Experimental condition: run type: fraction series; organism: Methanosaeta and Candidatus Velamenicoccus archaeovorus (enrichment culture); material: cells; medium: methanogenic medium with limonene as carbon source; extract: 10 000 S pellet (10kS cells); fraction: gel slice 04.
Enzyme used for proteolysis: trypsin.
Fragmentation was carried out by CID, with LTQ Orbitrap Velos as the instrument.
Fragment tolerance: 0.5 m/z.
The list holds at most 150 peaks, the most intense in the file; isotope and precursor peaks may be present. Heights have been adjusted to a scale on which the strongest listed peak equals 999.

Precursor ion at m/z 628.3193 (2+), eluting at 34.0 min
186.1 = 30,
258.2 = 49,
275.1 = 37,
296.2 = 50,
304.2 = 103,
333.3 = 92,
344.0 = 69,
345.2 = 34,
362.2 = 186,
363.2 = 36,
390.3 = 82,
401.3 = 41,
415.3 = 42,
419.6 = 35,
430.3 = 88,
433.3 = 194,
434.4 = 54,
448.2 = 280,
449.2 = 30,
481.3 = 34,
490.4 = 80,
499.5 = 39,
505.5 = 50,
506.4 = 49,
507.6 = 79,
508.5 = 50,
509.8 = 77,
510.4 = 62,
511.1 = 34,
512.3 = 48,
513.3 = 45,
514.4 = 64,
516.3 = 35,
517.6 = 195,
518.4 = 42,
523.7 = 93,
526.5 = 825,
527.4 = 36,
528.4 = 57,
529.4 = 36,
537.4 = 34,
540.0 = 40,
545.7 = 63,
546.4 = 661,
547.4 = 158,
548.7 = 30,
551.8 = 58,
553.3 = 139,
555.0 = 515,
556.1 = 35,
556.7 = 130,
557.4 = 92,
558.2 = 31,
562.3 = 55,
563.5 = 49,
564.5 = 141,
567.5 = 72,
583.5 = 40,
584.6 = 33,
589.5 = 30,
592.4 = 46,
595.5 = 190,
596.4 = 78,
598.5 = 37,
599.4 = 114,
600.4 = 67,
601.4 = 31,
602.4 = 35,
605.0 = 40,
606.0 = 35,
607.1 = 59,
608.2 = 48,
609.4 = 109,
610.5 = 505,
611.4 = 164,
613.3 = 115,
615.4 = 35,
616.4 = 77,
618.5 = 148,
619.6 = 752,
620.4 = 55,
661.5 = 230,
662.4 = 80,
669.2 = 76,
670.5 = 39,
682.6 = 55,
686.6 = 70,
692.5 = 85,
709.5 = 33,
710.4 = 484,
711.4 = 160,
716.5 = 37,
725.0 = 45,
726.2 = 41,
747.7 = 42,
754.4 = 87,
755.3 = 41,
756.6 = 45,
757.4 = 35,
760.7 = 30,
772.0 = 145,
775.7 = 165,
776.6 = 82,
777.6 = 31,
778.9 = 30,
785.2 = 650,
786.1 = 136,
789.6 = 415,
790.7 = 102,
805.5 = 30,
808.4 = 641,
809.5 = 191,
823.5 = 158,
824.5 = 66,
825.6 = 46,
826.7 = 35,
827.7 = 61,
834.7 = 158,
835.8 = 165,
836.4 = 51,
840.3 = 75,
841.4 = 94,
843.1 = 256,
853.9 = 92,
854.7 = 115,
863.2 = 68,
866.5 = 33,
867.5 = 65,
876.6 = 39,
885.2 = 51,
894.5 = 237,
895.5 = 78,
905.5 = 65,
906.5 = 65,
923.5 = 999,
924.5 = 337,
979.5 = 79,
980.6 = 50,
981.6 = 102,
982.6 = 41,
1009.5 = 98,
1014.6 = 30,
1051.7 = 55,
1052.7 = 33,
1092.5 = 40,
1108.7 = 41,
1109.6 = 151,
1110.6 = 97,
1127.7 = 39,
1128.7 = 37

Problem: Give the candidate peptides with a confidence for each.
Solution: FGKDFDLASQK - 0.99

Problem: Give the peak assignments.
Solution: 275.1: y2; 362.2: y3; 433.3: y4; 546.4: y5; 661.5: y6; 808.4: y7; 923.5: y8; 1051.7: y9; 526.5: y9++; 1108.7: y10; 555.0: y10++; 333.3: b3; 448.2: b4; 710.4: b6; 823.5: b7; 894.5: b8; 981.6: b9; 1109.6: b10; 258.2: y2-NH3; 415.3: y4-H2O; 528.4: y5-H2O; 905.5: y8-H2O; 430.3: b4-H2O; 692.5: b6-H2O; 805.5: b7-H2O; 1092.5: b10-NH3; 619.6: precursor-H2O++; 363.2: y3 13C; 434.4: y4 13C; 449.2: b4 13C; 547.4: y5 13C; 662.4: y6 13C; 711.4: b6 13C; 809.5: y7 13C; 824.5: b7 13C; 895.5: b8 13C; 924.5: y8 13C; 982.6: b9 13C; 1052.7: y9 13C; 1110.6: b10 13C

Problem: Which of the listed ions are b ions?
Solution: b3, b4, b6, b7, b8, b9 and b10.